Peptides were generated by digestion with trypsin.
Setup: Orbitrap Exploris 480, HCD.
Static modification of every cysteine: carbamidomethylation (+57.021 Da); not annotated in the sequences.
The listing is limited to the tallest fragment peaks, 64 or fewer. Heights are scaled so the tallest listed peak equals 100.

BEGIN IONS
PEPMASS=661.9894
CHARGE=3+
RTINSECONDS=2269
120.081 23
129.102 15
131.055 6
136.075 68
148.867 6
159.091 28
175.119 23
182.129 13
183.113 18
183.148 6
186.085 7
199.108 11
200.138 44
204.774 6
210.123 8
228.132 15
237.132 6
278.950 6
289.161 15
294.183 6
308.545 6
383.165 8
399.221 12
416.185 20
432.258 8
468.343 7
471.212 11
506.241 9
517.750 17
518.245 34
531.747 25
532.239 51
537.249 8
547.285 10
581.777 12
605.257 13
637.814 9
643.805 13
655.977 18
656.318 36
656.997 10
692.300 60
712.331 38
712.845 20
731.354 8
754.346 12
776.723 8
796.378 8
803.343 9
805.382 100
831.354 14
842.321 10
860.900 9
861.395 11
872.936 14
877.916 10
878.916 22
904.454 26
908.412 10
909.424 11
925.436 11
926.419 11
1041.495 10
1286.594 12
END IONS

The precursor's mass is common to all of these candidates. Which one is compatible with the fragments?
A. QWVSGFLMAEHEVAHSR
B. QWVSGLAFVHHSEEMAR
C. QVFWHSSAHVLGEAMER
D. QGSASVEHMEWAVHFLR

C, QVFWHSSAHVLGEAMER.

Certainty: 99%
Ions assigned: 805.38 y7; 692.30 y6; 532.24 b9-NH3^2; 200.14 a2; 712.33 y13^2; 656.32 precursor-NH3^3; 159.09 imm(W); 904.45 y8; 531.75 b9-H2O^2; 120.08 imm(F); 175.12 y1; 878.92 y15^2; 655.98 precursor-H2O^3; 228.13 b2; 643.81 y12^2; 399.22 int VLGE; 581.78 b10-NH3^2; 1286.59 y12; 925.44 b8-H2O; 926.42 b8-NH3; 471.21 int FWH; 1041.50 y9; 506.24 y4; 637.81 b11-H2O^2; 210.12 b2-H2O; 383.17 int HSSA; 731.35 b13-NH3^2; 796.38 y14-H2O^2; 537.25 y14^3; 237.13 int HV